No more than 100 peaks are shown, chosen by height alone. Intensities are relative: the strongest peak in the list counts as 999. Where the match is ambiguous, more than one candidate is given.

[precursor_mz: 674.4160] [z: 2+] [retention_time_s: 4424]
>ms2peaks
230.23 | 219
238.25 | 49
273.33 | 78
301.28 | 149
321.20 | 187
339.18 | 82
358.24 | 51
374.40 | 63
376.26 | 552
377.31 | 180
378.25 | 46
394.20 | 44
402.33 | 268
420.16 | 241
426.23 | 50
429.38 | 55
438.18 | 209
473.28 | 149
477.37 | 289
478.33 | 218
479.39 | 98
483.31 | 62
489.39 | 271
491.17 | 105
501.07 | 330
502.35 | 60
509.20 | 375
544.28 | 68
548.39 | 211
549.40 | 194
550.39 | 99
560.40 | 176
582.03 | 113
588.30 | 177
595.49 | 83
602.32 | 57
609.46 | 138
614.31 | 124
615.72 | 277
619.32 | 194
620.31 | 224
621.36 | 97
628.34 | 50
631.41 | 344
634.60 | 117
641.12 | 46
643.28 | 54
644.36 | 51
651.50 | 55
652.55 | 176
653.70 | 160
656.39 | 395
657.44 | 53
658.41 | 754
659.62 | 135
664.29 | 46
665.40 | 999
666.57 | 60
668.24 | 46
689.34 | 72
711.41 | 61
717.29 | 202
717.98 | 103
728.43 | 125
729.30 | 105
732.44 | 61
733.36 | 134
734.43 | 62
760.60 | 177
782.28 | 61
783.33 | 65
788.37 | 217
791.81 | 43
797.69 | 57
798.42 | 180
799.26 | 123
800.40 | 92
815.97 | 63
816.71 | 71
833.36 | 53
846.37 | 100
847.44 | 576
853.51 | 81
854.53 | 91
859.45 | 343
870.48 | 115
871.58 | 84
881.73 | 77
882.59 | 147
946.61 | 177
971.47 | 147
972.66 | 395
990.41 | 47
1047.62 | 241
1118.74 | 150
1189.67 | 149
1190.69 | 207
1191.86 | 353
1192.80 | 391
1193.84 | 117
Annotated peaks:
mz,ion
273.33,a1
301.28,b1
358.24,y1-H2O
376.26,y1
377.31,y1 iso1
402.33,b2
473.28,a3
483.31,b3-H2O
489.39,y2
560.40,y3
588.30,b4
631.41,y4
665.40,precursor-H2O++
689.34,a5
717.29,b5
760.60,y5
788.37,b6
847.44,y6
859.45,b7
946.61,y7
972.66,b8
1047.62,y8
Plausible peptides:
* [TMT6plex]-ATVSEAALK[TMT6plex] (confidence 99%)
Mods: a TMT 6/10/11-plex tag on the N-terminus and a TMT 6/10/11-plex tag on K9
Molecular formula: C54[13C]8H108N12[15N]2O18
Monoisotopic mass: 1346.8175 Da
Precursor mass error: -0.0 ppm
Matched intensity: 36%
Bonds covered: 8 of 8
Source protein: Choline-binding surface protein A (PAPYR_7693, A0ABQ8UF18)
Location: 807-815

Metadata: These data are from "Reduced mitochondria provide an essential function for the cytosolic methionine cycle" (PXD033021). The biological source of the sample is Paratrimastix pyriformis. Sample details: material: cells; tmt channels: differential centrifugation subcellular fractions (LOPIT). Peptides were produced with trypsin as the protease. Measured on Orbitrap Fusion (CID). Fragment masses are of low resolution, good to about 0.5 m/z.